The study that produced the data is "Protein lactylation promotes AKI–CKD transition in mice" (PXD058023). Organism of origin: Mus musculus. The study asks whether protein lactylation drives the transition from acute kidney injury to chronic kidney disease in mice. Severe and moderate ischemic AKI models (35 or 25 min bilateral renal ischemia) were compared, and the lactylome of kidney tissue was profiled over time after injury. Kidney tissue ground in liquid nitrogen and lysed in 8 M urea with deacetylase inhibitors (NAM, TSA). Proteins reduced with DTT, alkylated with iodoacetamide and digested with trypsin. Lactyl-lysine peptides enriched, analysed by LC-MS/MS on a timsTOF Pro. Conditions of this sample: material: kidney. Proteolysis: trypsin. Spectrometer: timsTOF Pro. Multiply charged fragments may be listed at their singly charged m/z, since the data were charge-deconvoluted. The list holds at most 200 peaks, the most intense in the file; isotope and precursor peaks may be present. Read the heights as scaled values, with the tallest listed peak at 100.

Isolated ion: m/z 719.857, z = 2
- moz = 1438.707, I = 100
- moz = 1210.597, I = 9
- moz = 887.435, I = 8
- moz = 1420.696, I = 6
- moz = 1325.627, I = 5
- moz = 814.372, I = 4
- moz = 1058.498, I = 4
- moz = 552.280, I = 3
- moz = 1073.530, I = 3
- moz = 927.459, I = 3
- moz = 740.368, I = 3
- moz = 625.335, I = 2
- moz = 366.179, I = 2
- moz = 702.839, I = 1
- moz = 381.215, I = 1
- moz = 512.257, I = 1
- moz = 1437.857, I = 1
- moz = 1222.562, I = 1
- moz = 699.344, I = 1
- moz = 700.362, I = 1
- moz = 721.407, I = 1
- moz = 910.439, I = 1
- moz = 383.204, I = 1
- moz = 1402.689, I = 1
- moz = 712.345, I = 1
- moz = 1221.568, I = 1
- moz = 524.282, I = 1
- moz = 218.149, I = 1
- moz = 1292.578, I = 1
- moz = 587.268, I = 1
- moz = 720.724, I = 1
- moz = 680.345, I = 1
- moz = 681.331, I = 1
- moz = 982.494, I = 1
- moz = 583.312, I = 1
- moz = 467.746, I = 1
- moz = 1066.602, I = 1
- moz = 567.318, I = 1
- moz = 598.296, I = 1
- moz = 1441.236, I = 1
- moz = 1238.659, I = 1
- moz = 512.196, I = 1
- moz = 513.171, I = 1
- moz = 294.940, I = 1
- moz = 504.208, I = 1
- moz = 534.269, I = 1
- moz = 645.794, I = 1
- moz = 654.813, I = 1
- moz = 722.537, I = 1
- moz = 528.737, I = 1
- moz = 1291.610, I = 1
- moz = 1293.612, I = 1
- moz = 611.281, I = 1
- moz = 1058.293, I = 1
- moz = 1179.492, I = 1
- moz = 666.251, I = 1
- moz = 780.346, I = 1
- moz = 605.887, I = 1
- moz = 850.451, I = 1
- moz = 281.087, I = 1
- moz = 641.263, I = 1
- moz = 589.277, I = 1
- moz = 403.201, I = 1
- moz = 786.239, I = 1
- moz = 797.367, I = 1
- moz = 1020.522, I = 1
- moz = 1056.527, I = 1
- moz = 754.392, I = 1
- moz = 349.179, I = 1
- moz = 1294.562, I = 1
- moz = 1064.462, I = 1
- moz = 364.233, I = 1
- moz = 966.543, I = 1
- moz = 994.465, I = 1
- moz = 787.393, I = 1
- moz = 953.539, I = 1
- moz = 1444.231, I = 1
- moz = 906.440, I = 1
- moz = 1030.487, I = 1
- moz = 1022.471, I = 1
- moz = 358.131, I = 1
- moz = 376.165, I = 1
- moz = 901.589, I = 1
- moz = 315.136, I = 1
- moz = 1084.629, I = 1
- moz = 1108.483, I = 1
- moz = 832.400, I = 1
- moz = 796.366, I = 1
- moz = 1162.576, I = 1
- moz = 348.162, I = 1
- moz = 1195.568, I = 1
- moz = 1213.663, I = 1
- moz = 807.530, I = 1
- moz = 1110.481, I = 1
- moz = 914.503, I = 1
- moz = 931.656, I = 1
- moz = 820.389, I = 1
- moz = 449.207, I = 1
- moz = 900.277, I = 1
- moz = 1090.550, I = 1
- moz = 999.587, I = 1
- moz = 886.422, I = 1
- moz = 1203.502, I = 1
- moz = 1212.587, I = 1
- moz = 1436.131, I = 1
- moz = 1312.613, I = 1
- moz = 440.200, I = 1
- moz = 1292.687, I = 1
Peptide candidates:
  LDHK[+58.0055]FDLMYAK (0.75)
Observed mass: 1437.699 Da
Fragment ions: 218.149 is y2 +AK, 381.215 is y3 +Y, 512.257 is y4 +M, 625.335 is y5 +L, 740.368 is y6 +D, 887.435 is y7 +F, 1073.530 is y8 +K[+58.0055], 1210.597 is y9 +H, 1325.627 is y10 +D, 366.179 is b3 +LDH, 552.280 is b4 +K[+58.0055], 699.344 is b5 +F, 814.372 is b6 +D, 927.459 is b7 +L, 1058.498 is b8 +M, 1221.568 is b9 +Y, 611.281 is b9++, 534.269 is b4-H2O, 681.331 is b5-H2O, 796.366 is b6-H2O, 910.439 is b7-NH3, 524.282 is a4, 1438.707 is precursor, 449.207 is K[+58.0055]FD internal